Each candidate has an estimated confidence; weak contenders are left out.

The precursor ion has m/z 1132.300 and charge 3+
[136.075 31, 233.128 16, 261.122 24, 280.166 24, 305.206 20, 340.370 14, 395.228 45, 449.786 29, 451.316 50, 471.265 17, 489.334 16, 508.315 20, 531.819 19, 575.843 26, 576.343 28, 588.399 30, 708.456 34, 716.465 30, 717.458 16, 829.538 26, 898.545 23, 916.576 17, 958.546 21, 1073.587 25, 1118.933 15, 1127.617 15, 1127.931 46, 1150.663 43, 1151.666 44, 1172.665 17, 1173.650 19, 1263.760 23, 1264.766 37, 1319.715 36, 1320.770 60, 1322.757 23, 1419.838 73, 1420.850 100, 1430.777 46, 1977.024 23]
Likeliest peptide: (+304.21)-ALVQLSYAIGVPYPLSVFVDSYGTVK(+304.21) - very high
PTMs: an iTRAQ 8-plex tag on the N-terminus and an iTRAQ 8-plex tag on K26
Molecular formula: C147[13C]14H252N34[15N]2O43
Bonds covered: 15 of 25
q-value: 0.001
Precursor neutral mass: 3393.878 Da
Order not shown by the fragments: A1-L2, Y7-A8, P12-V17, S21-Y22, G23-V25
Marked peaks: y1 451.316; y4 708.456; y6 958.546; y7 1073.587; y8 1172.665; y9 1319.715; b2 489.334; b3 588.399; b4 716.465; b5 829.538; b6 916.576; b8 1150.663; b9 1263.760; b10 1320.770; b11 1419.838; y6-NH3 2+ 471.265; internal-PY-CO 233.128; internal-PY 261.122; imm. Y 136.075; b8 M+1 1151.666; b11 M+1 1420.850

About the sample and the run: Species of origin: Phaeodactylum tricornutum. Experimental condition: material: cells. Digestion of the proteins employed trypsin. Instrument of acquisition: LTQ Orbitrap Velos.